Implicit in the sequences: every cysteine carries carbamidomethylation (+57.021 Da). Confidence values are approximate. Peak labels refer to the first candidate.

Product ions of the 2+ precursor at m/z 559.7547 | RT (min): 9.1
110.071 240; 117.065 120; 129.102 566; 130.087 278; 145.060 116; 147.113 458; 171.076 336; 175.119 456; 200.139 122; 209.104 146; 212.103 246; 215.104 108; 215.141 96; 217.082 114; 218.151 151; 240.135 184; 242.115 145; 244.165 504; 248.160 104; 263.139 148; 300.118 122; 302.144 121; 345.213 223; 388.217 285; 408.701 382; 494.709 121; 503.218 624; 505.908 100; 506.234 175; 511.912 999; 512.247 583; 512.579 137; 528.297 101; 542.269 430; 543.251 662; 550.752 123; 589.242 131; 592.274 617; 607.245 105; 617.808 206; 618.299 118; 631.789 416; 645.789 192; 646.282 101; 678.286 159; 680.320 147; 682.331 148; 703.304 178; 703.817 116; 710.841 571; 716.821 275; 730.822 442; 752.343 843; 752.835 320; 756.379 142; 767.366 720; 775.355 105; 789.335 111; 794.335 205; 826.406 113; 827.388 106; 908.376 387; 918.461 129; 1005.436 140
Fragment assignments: y9 2+ (503.218) | y5 (592.274) | y1-H2O (129.102) | y1 (147.113) | y8 (908.376) | y1-NH3 (130.087) | y7 (794.335) | y9 (1005.436) | precursor-H2O 2+ (550.752) | y9-NH3 2+ (494.709) | y2 (248.160)
First choice: IPNSDPCSTK
P(correct): 90%
Calculated mass: 1117.5074 Da | Mass error: -11.2 ppm | Backbone bonds with an ion: 6 of 9 | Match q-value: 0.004 | Order not shown by the fragments: S4-D5, P6-S8

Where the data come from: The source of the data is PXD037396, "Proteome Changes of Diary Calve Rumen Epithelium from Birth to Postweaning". The biological material was derived from Bos taurus. The sample: strain: Holstein; material: rumen epithelium. Digest: trypsin. These are HCD spectra acquired on Q Exactive HF.